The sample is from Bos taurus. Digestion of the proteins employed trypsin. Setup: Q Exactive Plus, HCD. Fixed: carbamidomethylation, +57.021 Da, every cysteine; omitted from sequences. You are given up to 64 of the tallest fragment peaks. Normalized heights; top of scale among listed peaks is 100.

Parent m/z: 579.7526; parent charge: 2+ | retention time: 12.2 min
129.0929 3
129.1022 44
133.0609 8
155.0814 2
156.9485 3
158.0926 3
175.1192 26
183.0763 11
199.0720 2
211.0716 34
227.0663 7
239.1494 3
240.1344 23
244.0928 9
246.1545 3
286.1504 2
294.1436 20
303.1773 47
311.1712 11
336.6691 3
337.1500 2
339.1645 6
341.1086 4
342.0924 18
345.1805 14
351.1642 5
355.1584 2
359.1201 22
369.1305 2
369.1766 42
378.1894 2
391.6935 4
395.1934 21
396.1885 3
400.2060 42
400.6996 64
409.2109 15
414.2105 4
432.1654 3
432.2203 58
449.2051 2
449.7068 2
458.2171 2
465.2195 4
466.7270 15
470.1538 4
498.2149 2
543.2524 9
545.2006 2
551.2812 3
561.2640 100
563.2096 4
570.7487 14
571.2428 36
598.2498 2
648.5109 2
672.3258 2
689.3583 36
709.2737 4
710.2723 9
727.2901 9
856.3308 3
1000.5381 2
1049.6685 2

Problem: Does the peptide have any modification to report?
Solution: Yes, the peptide carries cyclisation to pyroglutamate on the N-terminus.

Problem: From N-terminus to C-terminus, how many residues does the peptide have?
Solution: 10 amino acid residues.

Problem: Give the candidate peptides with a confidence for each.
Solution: [Gln->pyro-Glu]-QDDQKEEGAR
Estimated probability: 0.99

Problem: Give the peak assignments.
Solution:
158.0926 y1-NH3+
175.1192 y1+
199.0720 a2+
227.0663 b2+
244.0928 internal DQ
246.1545 y2+
286.1504 y3-NH3+
303.1773 y3+
336.6691 y6-NH3++
342.0924 b3+
345.1805 y6++
359.1201 internal DDQ
400.2060 y7-H2O++
400.6996 y7-NH3++
409.2109 y7++
414.2105 y4-H2O+
432.2203 y4+
458.2171 y8-NH3++
466.7270 y8++
470.1538 b4+
543.2524 y5-H2O+
561.2640 y5+
570.7487 prec-H2O++
571.2428 prec-NH3++
598.2498 b5+
672.3258 y6-NH3+
689.3583 y6+
709.2737 b6-H2O+
710.2723 b6-NH3+
727.2901 b6+
856.3308 b7+

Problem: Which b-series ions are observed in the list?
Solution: b2, b3, b4, b5, b6 and b7.

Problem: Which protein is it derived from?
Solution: Filensin (BFSP1, Q06002), residues 650 to 659.

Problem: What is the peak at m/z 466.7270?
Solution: m/z 466.7270 is y8++: the last 8 residues (DQKEEGAR), charge 2+.